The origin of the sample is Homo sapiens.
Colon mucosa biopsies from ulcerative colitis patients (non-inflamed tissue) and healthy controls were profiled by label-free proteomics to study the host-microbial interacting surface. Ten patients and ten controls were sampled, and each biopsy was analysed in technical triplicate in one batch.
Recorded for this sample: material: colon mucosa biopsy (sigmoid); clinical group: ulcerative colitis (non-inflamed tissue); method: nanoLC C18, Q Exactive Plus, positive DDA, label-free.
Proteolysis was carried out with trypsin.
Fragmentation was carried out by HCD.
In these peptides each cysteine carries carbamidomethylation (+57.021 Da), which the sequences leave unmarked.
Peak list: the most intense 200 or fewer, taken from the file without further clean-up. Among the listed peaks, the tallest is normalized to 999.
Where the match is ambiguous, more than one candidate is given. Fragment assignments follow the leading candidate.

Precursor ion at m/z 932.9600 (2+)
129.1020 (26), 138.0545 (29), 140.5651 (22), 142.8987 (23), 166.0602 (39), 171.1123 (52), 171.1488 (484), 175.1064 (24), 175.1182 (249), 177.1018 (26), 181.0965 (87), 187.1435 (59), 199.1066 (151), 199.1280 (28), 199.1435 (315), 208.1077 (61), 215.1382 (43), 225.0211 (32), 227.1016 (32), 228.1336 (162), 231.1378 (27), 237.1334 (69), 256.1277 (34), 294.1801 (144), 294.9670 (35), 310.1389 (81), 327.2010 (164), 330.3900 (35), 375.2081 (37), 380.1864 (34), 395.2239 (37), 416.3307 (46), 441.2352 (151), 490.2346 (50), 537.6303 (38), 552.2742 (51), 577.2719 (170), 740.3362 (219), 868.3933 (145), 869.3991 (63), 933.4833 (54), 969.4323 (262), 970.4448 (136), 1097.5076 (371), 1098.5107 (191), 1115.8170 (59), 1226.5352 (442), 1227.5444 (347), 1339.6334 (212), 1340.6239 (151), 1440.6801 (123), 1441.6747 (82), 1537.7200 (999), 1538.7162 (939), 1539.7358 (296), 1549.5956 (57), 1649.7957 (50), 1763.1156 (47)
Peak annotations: 175.1182 y1 +R | 490.2346 y3 +WE | 577.2719 y4 +S | 740.3362 y5 +Y | 868.3933 y6 +Q | 969.4323 y7 +T | 1097.5076 y8 +Q | 1226.5352 y9 +E | 1339.6334 y10 +L | 1440.6801 y11 +T | 1537.7200 y12 +P | 199.1435 b2 +VV | 327.2010 b3 +Q | 171.1488 a2 | 171.1123 internal PT-CO | 181.0965 internal PT-H2O | 187.1435 internal TL-CO | 199.1066 internal PT | 215.1382 internal TL | 228.1336 internal VQ | 441.2352 internal PTLE | 869.3991 y6 isotope | 1098.5107 y8 isotope | 1227.5444 y9 isotope | 1441.6747 y11 isotope | 1538.7162 y12 isotope
ID: VVQPTLEQTQYSWER with an M+1 precursor (90%)
Molecular formula: C83H126N22O27
Protein match: Diamine oxidase [copper-containing] (AOC1, P19801)
Protein positions: 549-563
Organism: Homo sapiens
Stretches of unproven order: W13-E14